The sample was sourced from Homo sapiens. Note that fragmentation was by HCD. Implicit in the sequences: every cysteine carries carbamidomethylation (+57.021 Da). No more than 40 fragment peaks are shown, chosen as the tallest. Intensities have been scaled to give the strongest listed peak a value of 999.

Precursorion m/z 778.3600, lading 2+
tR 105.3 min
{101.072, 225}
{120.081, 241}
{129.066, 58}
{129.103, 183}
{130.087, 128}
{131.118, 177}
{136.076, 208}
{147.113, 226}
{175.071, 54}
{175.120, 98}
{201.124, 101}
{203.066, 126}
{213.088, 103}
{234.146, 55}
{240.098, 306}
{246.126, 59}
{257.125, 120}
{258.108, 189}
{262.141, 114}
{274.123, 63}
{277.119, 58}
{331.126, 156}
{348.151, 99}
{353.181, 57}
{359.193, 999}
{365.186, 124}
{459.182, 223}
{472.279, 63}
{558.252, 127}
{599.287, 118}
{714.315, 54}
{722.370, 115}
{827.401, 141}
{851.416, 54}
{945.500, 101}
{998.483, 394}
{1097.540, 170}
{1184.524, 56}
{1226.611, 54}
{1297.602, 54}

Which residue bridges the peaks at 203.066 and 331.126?
It works out to 128.060, which fits glutamine (Q) (residue mass 128.059).

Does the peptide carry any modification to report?
The answer is no.

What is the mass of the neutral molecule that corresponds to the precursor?
1554.705 Da. Working: subtract the proton mass 1.00728 from the m/z, then multiply by 2.

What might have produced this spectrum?
SDQQVFEYSIPDK, 90%

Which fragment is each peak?
ion	m/z
Imm-Q	101.072
Imm-F	120.081
y1-H2O	129.103
y1-NH3	130.087
Imm-Y	136.076
y1	147.113
a2	175.071
internal-SI	201.124
b2	203.066
internal-PD	213.088
internal-QQ	257.125
y2	262.141
internal-FE	277.119
b3	331.126
y6-NH3^2	353.181
y3	359.193
b4	459.182
y4	472.279
b5	558.252
y6	722.370
y7	851.416
y8	998.483
y9	1097.540